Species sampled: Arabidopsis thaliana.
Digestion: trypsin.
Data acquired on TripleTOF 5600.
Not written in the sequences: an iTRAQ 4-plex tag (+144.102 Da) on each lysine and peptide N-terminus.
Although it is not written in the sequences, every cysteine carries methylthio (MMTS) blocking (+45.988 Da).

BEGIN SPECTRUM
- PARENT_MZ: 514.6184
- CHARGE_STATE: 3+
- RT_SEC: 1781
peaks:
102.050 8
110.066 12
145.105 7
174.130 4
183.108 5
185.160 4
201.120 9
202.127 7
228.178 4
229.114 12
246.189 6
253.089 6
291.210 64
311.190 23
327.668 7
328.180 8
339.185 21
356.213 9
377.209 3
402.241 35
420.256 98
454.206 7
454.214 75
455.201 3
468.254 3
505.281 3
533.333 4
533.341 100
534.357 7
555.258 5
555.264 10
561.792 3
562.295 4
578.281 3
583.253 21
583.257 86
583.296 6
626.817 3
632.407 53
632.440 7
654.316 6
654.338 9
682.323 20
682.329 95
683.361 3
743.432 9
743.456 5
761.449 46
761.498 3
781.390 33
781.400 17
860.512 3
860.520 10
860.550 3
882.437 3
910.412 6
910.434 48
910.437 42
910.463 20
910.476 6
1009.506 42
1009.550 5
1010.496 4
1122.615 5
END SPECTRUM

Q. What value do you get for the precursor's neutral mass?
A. 1540.833 Da, where the mass equals 3 times (m/z − 1.00728).

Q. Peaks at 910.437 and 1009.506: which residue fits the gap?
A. Observed difference: 99.069. Matching residue: valine (V). Residue mass: 99.068.

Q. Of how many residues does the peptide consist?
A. Its length is 11 residues.

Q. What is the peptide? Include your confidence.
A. {"GHDEVVEVIEK": "very high"}

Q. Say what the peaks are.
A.
202.127 → b1
291.210 → y1
311.190 → a2
339.185 → b2
402.241 → y2-H2O
420.256 → y2
454.214 → b3
533.341 → y3
555.264 → a4
561.792 → b9²⁺
562.295 → b9²⁺ 13C
583.257 → b4
632.407 → y4
682.329 → b5
743.432 → y5-H2O
761.449 → y5
781.400 → b6
860.520 → y6
882.437 → a7
910.437 → b7
1009.506 → b8